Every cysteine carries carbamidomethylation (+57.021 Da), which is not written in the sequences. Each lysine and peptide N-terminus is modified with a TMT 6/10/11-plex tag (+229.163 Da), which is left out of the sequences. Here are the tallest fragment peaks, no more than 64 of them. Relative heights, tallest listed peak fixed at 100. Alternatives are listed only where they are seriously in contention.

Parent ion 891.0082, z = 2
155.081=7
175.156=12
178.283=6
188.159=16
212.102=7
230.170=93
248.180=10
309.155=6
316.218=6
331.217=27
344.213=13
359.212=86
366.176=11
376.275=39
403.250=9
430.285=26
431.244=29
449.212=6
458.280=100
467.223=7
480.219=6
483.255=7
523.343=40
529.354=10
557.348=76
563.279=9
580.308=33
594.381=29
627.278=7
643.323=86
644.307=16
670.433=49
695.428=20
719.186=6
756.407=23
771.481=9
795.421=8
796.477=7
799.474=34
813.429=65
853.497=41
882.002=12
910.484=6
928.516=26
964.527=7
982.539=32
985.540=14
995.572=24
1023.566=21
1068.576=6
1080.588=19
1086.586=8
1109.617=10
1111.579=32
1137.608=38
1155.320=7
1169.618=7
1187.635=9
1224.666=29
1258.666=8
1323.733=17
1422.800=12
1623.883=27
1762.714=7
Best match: EVVLEEGTTAFK
ID confidence: confident
Error: -0.3 ppm; Matched intensity: 62%; Cleavages seen: 11 of 11; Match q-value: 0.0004; Source protein: Platelet glycoprotein 4 (Cd36, Q08857); Species: Mus musculus; Order not shown by the fragments: none
Fragment assignments:
458.280  b2
230.170  intact tag
359.212  b1
557.348  b3
670.433  b4
853.497  y6
523.343  y2
376.275  y1
799.474  b5
982.539  y7
1111.579  y8
1224.666  y9
594.381  y3
331.217  a1
928.516  b6
430.285  a2
695.428  y4
1323.733  y10
985.540  b7
882.002  precursor-H2O^2
1422.800  y11
529.354  a3
771.481  a5
1187.635  b9
1258.666  b10
1086.586  b8
1169.618  b9-H2O
796.477  y5
964.527  y7-H2O
483.255  y7-NH3^2
1068.576  b8-H2O

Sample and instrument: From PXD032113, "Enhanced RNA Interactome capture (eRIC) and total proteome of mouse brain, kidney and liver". This one is from Mus musculus. Sample details: strain: C57BL/6J; genotype: wild type. The proteins had been digested by trypsin. MS used: Orbitrap Fusion Lumos.